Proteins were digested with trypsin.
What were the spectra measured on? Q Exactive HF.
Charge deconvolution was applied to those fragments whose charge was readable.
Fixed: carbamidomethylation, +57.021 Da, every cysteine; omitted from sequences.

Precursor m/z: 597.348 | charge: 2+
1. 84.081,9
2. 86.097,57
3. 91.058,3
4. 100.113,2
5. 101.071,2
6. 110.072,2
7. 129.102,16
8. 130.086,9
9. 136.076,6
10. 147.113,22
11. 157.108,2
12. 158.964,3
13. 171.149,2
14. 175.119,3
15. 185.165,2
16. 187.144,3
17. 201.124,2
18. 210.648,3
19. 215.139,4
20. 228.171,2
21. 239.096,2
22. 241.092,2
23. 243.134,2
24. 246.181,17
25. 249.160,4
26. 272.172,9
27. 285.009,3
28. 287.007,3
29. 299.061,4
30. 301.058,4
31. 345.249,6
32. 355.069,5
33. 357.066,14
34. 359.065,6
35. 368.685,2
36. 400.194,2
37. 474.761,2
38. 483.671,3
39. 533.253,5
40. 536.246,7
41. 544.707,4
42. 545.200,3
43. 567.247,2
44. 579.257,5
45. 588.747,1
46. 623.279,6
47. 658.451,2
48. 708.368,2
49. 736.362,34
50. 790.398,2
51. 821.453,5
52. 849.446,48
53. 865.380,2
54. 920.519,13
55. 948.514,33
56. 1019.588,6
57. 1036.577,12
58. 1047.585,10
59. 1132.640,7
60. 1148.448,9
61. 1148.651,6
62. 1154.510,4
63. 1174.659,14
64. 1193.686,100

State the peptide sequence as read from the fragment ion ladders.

The precursor ion (m/z 597.348, charge 2+) has a neutral mass of 1192.681 Da.

The y series is read from the C-terminus and starts from water plus a proton (19.018):
y1 147.113: +128.095 = K
y2 246.181: +99.068 = V
y3 345.249: +99.068 = V
y(n) 658.451: +313.202 = a stretch that the mass alone does not identify
Delta mass, final y ion to intact peptide (MH+): 535.24 = a stretch that the mass alone does not identify

The b ladder begins at 1.007 (a proton) and is read from the N-terminus:
b(n) 536.246: +535.239 = a stretch that the mass alone does not identify
b(n) 623.279: +87.033 = S
b(n) 736.362: +113.083 = L/I
b(n) 849.446: +113.084 = L/I
b(n) 948.514: +99.068 = V
b(n) 1047.585: +99.071 = V
(MH+ - H2O) less the final b ion: 128.09 = K

Together the steps give <gap 535.239>SLLVVK, with each open stretch written as its mass. Mass does not tell L from I, so L stands for either.

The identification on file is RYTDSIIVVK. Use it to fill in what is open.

The gap of 535.239 is RYTD, calculated 535.239.
The peptide's calculated mass is 1192.682 Da.

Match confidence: 0.99
What each peak is:
prec	1193.686
immonium L/I	86.097
b7	849.446
b6	736.362
b8	948.514
y1	147.113
y2	246.181
y1-H2O	129.102
a8	920.519
b9	1047.585
immonium K-NH3	84.081
y1-NH3	130.086
b4	536.246
y3	345.249
a9	1019.588
immonium Y	136.076
b5	623.279
a7	821.453
a6	708.368
y2-H2O	228.171
y6	658.451
b8^2+	474.761
b6^2+	368.685
internal SI	201.124